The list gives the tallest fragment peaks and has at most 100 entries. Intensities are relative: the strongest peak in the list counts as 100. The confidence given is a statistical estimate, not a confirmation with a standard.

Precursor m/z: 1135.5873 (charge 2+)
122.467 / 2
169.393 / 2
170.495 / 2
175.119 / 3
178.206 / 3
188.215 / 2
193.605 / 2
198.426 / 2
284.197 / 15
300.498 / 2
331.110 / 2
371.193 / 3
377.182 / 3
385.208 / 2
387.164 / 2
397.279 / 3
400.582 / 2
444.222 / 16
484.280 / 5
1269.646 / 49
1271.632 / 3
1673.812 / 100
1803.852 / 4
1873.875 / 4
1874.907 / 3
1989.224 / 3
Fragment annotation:
175.119,y1
444.222,y4
1269.646,y13
1673.812,y17
1873.875,y19
284.197,b3
397.279,b4
Likeliest peptide: AVILAEPGSYPGASETGLLPGDR, 90%
Intensity explained: 80%
Order taken from the database: A1-I3, A5-E6, P7-Y10, P11-L19, P20-D22

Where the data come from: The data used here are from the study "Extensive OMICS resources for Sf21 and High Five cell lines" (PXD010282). Organisms in this study: Spodoptera frugiperda and Trichoplusia ni. Sample conditions: strain: High Five; material: cells; extract: tryptic peptides, high pH reversed-phase prefractionated; method: MaxQuant Andromeda peak list, HCD FTMS. The peptides come from proteins digested with trypsin. Note that fragments of known charge are reported as if singly charged.